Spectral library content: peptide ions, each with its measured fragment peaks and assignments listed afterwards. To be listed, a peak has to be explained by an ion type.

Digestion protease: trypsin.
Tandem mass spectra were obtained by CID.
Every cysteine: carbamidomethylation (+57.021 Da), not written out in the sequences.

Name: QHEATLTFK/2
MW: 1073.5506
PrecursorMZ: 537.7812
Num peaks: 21
74.060 10 imm(T)
84.081 4 imm(K-NH3)
86.096 4 imm(L/I)
110.070 3 imm(H)
129.101 6 y1-H2O
130.084 4 y1-NH3
147.113 2 y1
249.098 31 b2-NH3
266.127 7 b2
294.182 7 y2
378.135 10 b3-NH3
395.172 6 b3
449.173 4 b4-NH3
508.307 7 y4
528.778 100 precursor-H2O++
529.273 75 precursor-NH3++
550.222 6 b5-NH3
680.393 3 y6
781.379 4 b7
791.432 9 y7-H2O
809.432 6 y7
Estimated probability: 98%

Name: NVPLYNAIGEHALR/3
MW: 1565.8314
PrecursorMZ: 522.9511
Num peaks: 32
70.065 15 imm(P)
72.081 8 imm(V)
86.096 6 imm(L/I)
87.055 3 a1
110.070 2 imm(H)
112.085 1 imm(R-NH3)
136.074 4 imm(Y)
175.121 1 y1
183.148 11 internal-PL-CO
186.125 73 a2
211.144 6 internal-PL
214.119 34 b2
248.653 1 y4++
278.116 2 internal-YN
324.133 1 internal-GEH
349.150 1 internal-YNA
359.242 1 y3
374.207 2 internal-PLY
433.742 2 y8++
451.915 91 y12+++
488.250 2 internal-PLYN
496.299 2 y4
559.284 3 internal-PLYNA
572.297 6 y10++
628.844 3 y11++
668.855 3 y12-NH3++
677.365 100 y12++
682.362 7 y6
795.440 3 y7
866.480 3 y8
980.509 3 y9
1143.601 2 y10
Estimated probability: 99%